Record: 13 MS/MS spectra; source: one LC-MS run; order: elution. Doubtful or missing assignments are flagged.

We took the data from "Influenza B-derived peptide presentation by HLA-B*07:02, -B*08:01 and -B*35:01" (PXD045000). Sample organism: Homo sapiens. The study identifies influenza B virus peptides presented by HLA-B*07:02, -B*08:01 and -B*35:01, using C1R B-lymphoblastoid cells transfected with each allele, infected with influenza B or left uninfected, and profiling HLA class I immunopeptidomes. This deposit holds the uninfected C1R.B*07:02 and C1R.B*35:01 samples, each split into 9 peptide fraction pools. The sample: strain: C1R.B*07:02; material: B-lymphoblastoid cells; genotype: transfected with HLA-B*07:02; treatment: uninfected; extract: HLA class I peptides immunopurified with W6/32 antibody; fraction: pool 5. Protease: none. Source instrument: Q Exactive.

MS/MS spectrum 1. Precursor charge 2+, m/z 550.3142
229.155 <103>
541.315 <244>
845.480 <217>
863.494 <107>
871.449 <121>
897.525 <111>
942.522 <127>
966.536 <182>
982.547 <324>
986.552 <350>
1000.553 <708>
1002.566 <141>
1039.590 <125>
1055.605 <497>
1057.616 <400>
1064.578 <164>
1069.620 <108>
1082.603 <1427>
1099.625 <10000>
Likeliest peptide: APRNIHRHV
Posterior probability: 0.55
Also possible: MALKPDLVNV, 0.10; anything else, 0.35
The evidence is split between these peptides.
Explained peaks under the best match:
- 845.480: b7
- 982.547: b8
- 541.315: parent-18^2
- 1099.625: parent

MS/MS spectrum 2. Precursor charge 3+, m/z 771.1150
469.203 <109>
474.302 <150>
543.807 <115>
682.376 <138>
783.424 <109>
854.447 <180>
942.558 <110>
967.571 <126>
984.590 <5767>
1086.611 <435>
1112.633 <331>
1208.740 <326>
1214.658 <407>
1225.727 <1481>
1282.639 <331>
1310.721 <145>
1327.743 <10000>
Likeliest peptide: none found

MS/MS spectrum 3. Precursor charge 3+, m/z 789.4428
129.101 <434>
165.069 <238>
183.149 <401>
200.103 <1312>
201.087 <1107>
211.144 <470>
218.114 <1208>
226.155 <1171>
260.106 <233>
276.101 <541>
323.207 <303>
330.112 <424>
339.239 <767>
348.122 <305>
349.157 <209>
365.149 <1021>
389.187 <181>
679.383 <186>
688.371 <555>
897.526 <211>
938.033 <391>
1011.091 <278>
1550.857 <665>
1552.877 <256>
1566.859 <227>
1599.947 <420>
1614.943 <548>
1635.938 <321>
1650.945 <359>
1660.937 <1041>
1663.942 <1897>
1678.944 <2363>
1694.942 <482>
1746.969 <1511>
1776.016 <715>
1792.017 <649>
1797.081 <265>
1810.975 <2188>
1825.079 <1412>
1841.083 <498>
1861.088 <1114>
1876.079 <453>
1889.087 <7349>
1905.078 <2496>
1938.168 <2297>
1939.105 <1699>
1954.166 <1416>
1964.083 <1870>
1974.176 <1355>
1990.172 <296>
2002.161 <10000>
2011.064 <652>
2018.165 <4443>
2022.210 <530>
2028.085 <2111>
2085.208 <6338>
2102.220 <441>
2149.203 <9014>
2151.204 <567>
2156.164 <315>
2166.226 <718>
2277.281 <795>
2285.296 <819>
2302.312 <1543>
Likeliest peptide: no reliable match

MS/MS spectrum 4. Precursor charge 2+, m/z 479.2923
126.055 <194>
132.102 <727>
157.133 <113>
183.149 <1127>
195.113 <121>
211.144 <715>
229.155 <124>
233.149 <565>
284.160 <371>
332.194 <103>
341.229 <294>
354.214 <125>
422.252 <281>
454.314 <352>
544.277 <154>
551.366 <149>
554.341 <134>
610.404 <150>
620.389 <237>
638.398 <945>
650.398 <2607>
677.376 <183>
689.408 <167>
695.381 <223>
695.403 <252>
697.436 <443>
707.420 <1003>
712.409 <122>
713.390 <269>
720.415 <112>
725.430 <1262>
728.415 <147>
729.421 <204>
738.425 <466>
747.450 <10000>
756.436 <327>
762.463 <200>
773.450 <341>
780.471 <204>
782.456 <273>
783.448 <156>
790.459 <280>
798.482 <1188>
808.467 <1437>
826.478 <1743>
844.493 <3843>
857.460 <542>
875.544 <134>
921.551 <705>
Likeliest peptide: IARLPSSTL
Posterior probability: 0.99
Explained peaks:
- 132.102: y1
- 233.149: y2
- 773.450: y7
- 844.493: y8
- 341.229: b3
- 454.314: b4
- 551.366: b5
- 638.398: b6
- 725.430: b7
- 826.478: b8
- 620.389: b6-18
- 707.420: b7-18
- 354.214: b7-18^2
- 808.467: b8-18
- 157.133: a2
- 610.404: a6
- 697.436: a7
- 798.482: a8

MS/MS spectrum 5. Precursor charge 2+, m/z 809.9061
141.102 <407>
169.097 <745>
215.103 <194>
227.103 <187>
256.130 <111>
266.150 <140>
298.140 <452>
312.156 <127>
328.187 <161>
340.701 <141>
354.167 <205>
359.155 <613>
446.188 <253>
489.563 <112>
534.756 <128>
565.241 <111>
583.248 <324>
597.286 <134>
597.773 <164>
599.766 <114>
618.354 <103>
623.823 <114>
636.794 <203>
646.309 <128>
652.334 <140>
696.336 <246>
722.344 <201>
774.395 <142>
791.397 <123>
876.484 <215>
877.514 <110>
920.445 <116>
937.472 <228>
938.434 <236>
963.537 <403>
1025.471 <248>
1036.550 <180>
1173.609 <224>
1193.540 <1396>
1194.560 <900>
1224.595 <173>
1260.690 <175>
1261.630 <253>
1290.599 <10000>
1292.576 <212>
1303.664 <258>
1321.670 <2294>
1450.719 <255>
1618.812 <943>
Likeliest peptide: unassigned

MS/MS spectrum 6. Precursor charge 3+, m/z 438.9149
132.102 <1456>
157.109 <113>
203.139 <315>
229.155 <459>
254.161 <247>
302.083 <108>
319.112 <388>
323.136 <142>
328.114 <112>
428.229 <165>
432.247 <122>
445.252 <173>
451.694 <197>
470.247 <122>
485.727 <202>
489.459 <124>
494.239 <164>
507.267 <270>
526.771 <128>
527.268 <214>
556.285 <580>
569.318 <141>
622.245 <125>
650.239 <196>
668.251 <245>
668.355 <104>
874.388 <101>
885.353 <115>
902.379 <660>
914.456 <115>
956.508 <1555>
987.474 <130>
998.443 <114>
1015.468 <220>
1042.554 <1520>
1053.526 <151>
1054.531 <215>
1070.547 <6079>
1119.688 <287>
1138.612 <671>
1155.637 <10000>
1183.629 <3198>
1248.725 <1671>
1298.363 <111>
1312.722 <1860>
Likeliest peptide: RPNGRFLDGGLL
Posterior probability: 0.90
Explained peaks:
- 132.102: y1
- 254.161: b2
- 956.508: b8
- 507.267: b9^2
- 1070.547: b10
- 1183.629: b11
- 470.247: b8-17^2
- 1053.526: b10-17
- 526.771: b10-18^2
- 527.268: b10-17^2
- 1042.554: a10
- 1155.637: a11

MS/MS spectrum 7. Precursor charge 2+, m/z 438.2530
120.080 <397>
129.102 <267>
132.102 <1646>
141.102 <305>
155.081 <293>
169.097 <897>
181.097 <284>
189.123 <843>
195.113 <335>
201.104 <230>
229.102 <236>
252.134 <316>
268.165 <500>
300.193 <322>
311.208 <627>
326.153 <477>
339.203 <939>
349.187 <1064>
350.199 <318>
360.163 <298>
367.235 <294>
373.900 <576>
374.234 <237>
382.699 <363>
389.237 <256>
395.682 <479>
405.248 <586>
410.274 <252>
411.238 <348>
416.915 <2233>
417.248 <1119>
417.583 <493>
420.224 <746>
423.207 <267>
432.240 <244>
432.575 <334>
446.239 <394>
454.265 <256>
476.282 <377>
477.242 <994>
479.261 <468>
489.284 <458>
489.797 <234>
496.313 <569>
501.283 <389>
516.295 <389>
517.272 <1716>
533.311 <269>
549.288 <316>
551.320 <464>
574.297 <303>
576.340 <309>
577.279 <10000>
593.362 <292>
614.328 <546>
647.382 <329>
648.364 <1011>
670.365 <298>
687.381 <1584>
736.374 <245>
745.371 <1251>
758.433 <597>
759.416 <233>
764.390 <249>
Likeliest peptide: GPQPPPLAV
Posterior probability: 0.90
Explained peaks:
- 189.123: y2
- 496.313: y5
- 593.362: y6
- 155.081: b2
- 477.242: b5
- 574.297: b6
- 687.381: b7
- 670.365: b7-17
Likely interfering peptide: MPPPPGPAL (2+), giving y1 132.102, b2 229.102, y3 300.193, b3 326.153, b4 423.207, y5 454.265, y6 551.320, b6 577.279, b8 745.371

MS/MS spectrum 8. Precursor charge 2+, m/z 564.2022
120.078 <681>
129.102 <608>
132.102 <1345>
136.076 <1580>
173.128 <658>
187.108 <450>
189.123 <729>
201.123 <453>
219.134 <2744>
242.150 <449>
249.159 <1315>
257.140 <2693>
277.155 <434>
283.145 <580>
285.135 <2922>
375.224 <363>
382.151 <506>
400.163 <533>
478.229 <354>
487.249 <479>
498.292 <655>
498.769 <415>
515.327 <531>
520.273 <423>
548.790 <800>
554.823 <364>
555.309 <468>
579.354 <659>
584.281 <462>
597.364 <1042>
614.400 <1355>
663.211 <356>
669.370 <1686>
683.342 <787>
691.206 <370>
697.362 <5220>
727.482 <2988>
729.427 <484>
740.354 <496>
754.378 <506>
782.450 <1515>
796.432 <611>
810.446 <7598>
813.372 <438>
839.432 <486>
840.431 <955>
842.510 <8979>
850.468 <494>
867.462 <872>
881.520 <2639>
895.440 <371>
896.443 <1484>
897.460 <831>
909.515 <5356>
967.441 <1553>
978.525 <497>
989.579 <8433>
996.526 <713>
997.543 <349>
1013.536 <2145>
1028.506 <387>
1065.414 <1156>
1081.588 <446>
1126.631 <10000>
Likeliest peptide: unknown
Some peaks fit a peptide that may have been co-isolated: HFDIVIRNL (2+), giving y1 132.102, b2 285.135, b3 400.163, y4 515.327, y5 614.400, y6 727.482, y7 842.510, y8 989.579

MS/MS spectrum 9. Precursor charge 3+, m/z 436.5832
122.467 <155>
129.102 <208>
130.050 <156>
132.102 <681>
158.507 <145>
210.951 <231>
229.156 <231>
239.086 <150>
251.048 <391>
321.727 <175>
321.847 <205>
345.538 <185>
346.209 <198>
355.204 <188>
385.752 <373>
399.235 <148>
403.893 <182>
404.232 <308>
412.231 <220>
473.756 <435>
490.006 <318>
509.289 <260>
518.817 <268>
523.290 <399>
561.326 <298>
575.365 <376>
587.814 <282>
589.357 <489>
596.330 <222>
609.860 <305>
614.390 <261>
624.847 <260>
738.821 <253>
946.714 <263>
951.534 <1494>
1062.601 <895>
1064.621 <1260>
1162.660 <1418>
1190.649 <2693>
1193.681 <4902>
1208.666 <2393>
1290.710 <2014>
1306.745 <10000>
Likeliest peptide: no reliable match

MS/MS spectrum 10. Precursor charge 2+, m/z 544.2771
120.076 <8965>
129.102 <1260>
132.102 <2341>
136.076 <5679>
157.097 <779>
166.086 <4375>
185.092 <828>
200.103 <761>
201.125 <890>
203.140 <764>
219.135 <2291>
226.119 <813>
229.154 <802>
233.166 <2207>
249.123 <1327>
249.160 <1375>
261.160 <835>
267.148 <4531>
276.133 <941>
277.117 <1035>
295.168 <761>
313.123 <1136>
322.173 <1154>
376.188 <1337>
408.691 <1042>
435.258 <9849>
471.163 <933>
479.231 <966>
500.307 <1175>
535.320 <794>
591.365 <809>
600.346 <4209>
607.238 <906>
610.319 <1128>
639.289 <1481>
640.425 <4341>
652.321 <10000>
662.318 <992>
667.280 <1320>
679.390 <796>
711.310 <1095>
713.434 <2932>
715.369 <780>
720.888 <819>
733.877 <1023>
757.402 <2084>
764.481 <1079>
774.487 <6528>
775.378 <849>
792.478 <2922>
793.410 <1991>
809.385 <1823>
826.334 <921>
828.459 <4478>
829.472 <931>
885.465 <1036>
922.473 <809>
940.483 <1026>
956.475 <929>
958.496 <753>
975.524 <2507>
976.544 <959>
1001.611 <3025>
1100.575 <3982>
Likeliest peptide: FFEEKGAIF
Posterior probability: 0.85
Also possible: anything else, 0.15
Explained peaks:
- 166.086: y1
- 535.320: y5
- 793.410: y7
- 940.483: y8
- 809.385: b7
- 922.473: b8
- 261.160: y2-18
- 267.148: a2

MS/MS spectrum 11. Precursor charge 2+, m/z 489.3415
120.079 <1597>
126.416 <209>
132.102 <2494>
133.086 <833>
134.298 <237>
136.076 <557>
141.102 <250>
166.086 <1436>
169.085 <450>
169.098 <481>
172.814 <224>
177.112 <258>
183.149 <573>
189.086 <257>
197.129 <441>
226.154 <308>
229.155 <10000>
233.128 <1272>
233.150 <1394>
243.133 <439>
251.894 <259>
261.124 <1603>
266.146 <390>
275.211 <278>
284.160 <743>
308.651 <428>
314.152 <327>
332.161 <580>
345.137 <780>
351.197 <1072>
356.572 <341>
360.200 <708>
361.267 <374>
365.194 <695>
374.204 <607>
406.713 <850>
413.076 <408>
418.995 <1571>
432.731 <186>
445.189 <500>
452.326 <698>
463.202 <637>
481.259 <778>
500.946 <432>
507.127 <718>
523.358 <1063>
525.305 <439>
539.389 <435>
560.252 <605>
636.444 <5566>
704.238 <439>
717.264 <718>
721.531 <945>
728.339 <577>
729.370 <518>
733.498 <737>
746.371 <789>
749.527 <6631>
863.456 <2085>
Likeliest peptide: LPKLALLPL
Posterior probability: 0.85
Also possible: anything else, 0.15
Explained peaks:
- 132.102: y1
- 229.155: y2
- 452.326: b4
- 523.358: b5
- 636.444: b6
- 749.527: b7
- 183.149: a2
- 721.531: a7
- 226.154: PK internal

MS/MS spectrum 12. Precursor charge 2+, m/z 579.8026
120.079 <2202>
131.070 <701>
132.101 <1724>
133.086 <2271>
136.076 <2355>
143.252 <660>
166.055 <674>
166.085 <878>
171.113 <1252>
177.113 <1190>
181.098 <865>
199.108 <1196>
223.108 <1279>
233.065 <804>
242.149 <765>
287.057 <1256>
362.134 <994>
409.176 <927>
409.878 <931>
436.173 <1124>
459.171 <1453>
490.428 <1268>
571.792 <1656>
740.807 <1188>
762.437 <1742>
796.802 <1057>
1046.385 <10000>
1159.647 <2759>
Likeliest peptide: not identified

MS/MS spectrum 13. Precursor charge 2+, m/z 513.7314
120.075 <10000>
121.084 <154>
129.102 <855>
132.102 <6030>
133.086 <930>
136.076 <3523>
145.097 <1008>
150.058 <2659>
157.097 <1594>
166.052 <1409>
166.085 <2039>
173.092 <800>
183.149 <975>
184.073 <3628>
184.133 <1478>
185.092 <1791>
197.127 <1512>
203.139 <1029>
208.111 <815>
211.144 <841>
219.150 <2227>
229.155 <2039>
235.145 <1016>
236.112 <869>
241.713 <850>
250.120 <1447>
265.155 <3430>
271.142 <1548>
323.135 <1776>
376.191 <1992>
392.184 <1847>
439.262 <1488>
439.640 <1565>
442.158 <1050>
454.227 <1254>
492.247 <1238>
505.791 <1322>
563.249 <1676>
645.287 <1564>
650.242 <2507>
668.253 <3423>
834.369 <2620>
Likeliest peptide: unknown